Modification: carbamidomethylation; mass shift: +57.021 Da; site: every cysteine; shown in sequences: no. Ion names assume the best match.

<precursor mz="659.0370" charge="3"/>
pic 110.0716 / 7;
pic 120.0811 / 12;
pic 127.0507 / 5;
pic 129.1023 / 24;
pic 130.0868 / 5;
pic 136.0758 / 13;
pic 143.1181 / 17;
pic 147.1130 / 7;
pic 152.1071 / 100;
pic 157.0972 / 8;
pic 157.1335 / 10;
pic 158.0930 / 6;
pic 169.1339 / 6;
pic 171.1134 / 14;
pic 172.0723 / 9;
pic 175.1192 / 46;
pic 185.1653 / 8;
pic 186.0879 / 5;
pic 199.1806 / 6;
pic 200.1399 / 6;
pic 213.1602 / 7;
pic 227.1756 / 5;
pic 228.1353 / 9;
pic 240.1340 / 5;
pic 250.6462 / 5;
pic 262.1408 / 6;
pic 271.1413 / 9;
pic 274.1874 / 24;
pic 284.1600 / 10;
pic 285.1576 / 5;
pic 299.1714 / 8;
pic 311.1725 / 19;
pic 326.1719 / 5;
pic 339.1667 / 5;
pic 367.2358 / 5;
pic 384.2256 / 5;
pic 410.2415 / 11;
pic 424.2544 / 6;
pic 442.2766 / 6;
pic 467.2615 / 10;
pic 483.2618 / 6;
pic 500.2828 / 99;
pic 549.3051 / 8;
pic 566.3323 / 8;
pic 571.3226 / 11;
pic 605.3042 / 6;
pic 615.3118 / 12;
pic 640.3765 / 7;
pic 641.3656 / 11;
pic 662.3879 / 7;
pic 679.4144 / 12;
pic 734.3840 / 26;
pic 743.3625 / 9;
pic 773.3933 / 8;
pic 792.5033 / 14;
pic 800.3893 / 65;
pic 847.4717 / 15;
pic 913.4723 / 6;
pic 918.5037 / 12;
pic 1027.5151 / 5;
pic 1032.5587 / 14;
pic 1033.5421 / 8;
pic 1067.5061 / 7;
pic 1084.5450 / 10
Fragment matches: y1 +R at 175.1192, y2 +V at 274.1874, y4 +PE at 500.2828, y4²⁺ at 250.6462, y5 +D at 615.3118, y6 +Q at 743.3625, y7 +G at 800.3893, y8 +L at 913.4723, y9 +N at 1027.5151, y10 +G at 1084.5450, b2 +GV at 157.0972, b3 +N at 271.1413, b4 +K(+68.03) at 467.2615, b5 +V at 566.3323, b6 +I at 679.4144, b7 +L at 792.5033, y1-NH3 at 158.0930, y4-NH3 at 483.2618, y10-NH3 at 1067.5061, b5-NH3 at 549.3051, b6-NH3 at 662.3879, a2 at 129.1023, internal-LG-CO at 143.1181, internal-LG at 171.1134, internal-GN at 172.0723, internal-VI-CO at 185.1653, internal-GQ at 186.0879, internal-IL-CO at 199.1806, internal-NL-CO at 200.1399, internal-VI at 213.1602, internal-IL at 227.1756, internal-NL at 228.1353, internal-GNL at 285.1576, internal-LGQ at 299.1714, internal-NK(+68.03) at 311.1725, internal-PEV at 326.1719, internal-LVGN at 384.2256, internal-VNK(+68.03) at 410.2415
Proposed peptides:
#1 GVNK(+68.03)VILVGNLGQDPEVR	almost certain
Molecular formula: C87H147N25O27 | Calculated monoisotopic mass: 1974.0898 Da | Intensity explained: 62% | Backbone bonds with an ion: 15 of 17 | Protein: Single-stranded DNA-binding protein (ssb, P0AGE2) | Species: Escherichia coli

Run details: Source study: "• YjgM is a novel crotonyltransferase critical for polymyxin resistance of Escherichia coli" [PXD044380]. The sample was prepared from Escherichia coli. Conditions of this sample: material: whole-cell protein; genotype: wild type; extract: crotonyl-lysine peptide enrichment. Proteolytic enzyme: trypsin. Mass spectrometer: Q Exactive. Fragmentation method: HCD.